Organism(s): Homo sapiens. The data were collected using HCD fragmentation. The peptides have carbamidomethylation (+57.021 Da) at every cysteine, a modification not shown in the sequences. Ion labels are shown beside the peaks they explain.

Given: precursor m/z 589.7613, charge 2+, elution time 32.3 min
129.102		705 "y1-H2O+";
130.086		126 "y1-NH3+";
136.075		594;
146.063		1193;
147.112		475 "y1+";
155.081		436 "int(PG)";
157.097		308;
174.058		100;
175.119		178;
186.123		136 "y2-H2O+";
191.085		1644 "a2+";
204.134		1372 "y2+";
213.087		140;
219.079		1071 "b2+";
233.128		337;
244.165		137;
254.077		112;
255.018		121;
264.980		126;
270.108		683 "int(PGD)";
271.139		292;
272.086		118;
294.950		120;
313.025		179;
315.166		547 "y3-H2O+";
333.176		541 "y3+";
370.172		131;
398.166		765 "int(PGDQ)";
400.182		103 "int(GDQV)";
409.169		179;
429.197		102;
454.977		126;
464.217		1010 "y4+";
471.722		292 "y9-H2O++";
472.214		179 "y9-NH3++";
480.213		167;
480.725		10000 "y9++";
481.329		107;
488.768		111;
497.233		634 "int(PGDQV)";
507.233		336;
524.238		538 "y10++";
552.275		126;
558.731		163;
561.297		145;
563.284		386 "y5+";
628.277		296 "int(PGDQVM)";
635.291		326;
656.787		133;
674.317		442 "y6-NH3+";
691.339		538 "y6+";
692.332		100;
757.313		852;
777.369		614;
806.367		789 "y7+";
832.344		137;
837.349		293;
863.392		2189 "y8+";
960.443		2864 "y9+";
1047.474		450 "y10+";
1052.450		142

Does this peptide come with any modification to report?
None.

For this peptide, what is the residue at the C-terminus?
Lysine, symbol K.

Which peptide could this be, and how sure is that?
MSPGDQVMEGK
Certainty: almost certain
Runners-up: none

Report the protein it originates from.
B-cell receptor CD22 (CD22, P20273), residues 600 to 610.

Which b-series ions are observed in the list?
b2.

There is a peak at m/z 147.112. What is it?
m/z 147.112 is y1+: the last residue (K), charge 1+.

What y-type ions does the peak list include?
y1, y2, y3, y4, y5, y6, y7, y8, y9 and y10.